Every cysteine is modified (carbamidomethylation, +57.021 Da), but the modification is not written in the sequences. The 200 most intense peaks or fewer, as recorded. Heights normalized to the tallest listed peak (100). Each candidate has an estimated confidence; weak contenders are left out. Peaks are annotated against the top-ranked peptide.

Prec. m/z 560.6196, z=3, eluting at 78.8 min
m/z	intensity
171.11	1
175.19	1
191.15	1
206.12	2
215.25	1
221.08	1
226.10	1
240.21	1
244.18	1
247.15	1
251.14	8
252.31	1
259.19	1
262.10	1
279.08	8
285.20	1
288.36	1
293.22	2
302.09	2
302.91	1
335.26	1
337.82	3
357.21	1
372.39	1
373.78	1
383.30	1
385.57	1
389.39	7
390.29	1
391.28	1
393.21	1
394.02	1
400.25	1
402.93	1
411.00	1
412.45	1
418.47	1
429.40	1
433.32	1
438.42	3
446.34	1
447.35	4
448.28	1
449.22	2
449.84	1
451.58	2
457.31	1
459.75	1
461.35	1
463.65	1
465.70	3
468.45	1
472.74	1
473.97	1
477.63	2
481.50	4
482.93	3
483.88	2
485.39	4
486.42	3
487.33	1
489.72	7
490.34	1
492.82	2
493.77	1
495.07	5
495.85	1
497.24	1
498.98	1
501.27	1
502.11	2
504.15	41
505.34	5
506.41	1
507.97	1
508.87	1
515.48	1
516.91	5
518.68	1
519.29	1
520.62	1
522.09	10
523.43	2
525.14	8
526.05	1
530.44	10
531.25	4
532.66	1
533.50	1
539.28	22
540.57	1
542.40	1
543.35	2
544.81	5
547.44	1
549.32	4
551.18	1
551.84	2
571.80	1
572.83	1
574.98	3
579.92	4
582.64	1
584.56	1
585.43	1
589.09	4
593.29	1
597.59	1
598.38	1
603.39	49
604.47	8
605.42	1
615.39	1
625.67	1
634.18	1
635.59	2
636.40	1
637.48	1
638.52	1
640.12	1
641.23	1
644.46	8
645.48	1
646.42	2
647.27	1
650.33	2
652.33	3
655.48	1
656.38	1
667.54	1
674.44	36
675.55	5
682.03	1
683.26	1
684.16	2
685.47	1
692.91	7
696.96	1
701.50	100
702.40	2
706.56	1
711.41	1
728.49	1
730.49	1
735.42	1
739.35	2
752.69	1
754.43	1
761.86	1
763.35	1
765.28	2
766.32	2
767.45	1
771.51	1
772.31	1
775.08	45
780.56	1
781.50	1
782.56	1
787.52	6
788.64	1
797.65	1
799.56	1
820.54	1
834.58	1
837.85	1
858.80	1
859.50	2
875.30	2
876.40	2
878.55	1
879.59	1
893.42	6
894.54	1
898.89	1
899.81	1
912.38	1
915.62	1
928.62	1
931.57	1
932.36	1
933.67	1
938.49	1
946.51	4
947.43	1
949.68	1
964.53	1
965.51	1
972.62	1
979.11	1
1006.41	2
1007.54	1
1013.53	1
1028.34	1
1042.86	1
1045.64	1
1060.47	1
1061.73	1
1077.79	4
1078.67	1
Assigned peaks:
- 251.14: a2+
- 279.08: b2+
- 337.82: y6++
- 389.39: y3+
- 390.29: y3+ M+1
- 447.35: b7++
- 522.09: b4+
- 530.44: b9-H2O++
- 539.28: b9++
- 603.39: y5+
- 604.47: y5+ M+1
- 644.46: y11++
- 674.44: y6+
- 675.55: y6+ M+1
- 701.50: y12++
- 765.28: b6+
- 775.08: y13++
- 787.52: y7+
- 788.64: y7+ M+1
- 893.42: b7+
- 894.54: b7+ M+1
- 1006.41: b8+
- 1007.54: b8+ M+1
Leading candidate: MFNEKDQLAVDTLR
Probability: 99%
Mods: none | Formula: C72H118N20O24S | Calculated mass: 1678.8349 Da | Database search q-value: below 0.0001 | Source protein: Transketolase (tkt, P66962) | Protein's organism: Staphylococcus aureus | Residues the ladder does not order: K5-D6, V10-D11, T12-R14

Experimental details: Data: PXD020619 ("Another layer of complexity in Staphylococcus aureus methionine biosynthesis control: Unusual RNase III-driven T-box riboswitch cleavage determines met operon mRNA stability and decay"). Species sampled: Staphylococcus aureus subsp. aureus str. Newman. Enzyme: trypsin. Fragmentation mode: CID. Expect fragment mass errors of up to 0.5 m/z.